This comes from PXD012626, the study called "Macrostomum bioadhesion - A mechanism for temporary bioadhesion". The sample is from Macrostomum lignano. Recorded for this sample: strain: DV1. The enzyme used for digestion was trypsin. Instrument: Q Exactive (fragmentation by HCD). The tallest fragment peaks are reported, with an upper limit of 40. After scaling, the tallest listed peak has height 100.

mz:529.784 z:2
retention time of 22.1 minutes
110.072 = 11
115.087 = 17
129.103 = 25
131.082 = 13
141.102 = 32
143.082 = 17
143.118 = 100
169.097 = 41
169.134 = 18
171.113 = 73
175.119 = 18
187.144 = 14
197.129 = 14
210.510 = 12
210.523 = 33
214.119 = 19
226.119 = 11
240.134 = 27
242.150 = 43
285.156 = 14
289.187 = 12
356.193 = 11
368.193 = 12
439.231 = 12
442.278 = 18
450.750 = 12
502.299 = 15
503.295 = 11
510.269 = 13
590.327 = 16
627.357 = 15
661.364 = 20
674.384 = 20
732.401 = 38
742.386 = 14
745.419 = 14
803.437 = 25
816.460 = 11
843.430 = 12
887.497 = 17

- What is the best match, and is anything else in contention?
  SAPAAASSLAGR
How sure: high

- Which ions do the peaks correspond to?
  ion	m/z
y1	175.12
y5	503.30
y6	590.33
y7	661.36
y8	732.40
y9	803.44
y10²⁺	450.75
a2	131.08
Another precursor seems to contribute: AVAAATAAAAAAK/2 at m/z 529.30, with b2 171.11, b3 242.15, y3 289.19, y6 502.30, y8 674.38, y9 745.42, y10 816.46, y11 887.50